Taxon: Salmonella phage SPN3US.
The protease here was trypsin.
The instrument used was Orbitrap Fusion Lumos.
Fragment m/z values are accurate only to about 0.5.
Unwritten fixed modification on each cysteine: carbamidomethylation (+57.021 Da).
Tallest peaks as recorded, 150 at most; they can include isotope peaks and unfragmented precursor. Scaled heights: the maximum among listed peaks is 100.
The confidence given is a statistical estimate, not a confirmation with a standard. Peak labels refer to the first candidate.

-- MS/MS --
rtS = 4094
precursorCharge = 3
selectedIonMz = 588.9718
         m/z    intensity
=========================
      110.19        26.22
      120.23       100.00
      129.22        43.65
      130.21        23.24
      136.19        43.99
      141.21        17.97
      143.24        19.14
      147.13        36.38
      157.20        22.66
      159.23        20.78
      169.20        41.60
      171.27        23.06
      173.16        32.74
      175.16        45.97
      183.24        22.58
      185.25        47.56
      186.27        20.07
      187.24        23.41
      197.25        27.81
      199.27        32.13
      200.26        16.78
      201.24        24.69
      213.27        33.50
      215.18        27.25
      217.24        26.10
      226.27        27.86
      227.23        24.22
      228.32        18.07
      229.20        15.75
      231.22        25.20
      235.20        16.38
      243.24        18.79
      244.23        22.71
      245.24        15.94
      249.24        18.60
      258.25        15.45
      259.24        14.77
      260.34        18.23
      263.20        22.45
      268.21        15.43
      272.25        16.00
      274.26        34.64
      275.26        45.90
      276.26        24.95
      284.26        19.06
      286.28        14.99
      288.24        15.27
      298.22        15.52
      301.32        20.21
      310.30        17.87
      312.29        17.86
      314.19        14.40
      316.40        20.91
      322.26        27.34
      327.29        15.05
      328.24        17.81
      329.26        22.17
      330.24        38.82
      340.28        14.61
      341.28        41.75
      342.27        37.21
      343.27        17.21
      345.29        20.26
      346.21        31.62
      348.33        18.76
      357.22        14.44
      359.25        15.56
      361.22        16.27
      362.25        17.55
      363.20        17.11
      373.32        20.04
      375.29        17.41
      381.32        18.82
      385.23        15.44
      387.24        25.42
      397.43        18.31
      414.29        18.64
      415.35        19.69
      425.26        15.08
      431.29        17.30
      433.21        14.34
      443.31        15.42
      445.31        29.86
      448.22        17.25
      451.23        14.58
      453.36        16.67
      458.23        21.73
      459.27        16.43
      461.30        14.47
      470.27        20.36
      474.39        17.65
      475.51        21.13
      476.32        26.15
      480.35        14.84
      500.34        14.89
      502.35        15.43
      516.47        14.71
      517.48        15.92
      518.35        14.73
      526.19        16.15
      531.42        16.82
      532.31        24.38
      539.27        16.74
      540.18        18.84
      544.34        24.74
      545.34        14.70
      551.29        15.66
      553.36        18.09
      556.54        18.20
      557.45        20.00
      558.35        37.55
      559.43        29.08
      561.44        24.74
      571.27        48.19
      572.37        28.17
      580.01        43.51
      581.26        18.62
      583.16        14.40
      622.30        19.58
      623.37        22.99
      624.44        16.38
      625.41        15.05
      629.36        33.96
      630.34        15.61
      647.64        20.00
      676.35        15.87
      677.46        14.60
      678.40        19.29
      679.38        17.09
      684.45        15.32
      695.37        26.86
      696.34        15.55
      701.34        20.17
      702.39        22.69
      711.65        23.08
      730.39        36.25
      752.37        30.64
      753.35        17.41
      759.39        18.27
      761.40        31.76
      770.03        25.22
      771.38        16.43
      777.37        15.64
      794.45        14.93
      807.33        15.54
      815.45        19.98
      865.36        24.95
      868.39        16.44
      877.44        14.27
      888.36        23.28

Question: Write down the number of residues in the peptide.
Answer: Residue count: 16.

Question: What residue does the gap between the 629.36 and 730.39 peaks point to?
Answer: Spacing 101.03 -> threonine (T), residue mass 101.05.

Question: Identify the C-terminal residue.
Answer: K, lysine.

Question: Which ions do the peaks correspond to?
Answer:
147.13: y1 +K
275.26: y2 +Q
346.21: y3 +A
445.31: y4 +V
558.35: y5 +L
629.36: y6 +A
730.39: y7 +T
877.44: y8 +F
676.35: y12²⁺
761.40: y14²⁺ +GL
414.29: b4
759.39: b7 +SEE
888.36: b8 +E
120.23: Imm-F

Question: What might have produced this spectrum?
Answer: DKGLSEEEFTALVAQK
Match confidence: firm